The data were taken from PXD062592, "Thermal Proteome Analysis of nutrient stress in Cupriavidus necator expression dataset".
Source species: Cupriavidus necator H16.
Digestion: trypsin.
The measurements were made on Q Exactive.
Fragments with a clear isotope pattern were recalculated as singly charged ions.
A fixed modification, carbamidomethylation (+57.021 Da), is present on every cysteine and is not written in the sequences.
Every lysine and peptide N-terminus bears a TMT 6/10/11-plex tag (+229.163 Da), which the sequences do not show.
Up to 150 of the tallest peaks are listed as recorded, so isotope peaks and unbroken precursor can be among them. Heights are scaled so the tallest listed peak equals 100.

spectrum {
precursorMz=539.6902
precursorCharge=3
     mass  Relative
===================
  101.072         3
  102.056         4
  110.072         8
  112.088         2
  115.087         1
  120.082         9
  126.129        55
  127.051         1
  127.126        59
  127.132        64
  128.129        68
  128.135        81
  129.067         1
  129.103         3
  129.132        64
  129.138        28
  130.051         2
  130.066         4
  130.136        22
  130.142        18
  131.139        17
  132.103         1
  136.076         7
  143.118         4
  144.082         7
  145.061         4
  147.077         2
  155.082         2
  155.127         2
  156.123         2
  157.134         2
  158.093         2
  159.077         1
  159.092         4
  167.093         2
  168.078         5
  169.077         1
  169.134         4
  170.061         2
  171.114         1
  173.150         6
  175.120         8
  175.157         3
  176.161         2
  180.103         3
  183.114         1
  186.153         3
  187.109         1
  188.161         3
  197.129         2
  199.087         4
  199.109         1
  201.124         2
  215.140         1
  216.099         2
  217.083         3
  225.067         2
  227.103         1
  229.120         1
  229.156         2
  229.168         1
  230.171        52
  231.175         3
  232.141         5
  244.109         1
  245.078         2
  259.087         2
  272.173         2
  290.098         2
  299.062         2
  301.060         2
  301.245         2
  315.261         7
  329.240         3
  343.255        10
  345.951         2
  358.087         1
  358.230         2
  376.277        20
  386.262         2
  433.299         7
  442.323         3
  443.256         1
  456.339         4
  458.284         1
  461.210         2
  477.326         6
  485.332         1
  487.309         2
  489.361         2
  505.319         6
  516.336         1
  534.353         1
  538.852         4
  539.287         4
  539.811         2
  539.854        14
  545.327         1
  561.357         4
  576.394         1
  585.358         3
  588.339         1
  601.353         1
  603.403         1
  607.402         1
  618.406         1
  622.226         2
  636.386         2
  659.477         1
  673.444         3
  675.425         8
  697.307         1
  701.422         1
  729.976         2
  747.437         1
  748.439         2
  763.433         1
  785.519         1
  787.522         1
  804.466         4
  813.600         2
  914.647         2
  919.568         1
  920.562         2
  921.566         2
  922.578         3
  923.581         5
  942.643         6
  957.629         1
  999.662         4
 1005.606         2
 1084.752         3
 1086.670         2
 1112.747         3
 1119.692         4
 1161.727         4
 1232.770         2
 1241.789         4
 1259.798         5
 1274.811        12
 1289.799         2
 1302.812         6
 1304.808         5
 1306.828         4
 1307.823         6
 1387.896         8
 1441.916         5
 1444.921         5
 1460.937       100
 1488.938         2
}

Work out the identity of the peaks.
imm. E (102.056), reporter (126.129), reporter (127.126), reporter (127.132), reporter (128.129), reporter (128.135), reporter (129.132), reporter (129.138), reporter (130.136), reporter (130.142), reporter (131.139), cleaved tag (230.171), cleaved tag iso1 (231.175), a(1) (315.261), b(1) (343.255), y(1) (376.277), b(2) (456.339), y(2)-H2O (487.309), y(2) (505.319), y(3) (618.406), y(4) (675.425), y(5) (804.466), b(3) (813.600), a(4) (914.647), b(4) (942.643), b(5) (999.662), a(6) (1084.752), b(6) (1112.747), y(6) (1161.727), b(7) (1241.789), y(7) (1274.811)

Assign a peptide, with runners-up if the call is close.
ILKEGIEK [very strong]

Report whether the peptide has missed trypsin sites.
Missed after K3; count 1.

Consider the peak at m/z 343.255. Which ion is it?
m/z 343.255 corresponds to b(1), i.e. the first residue (I), charge 1+.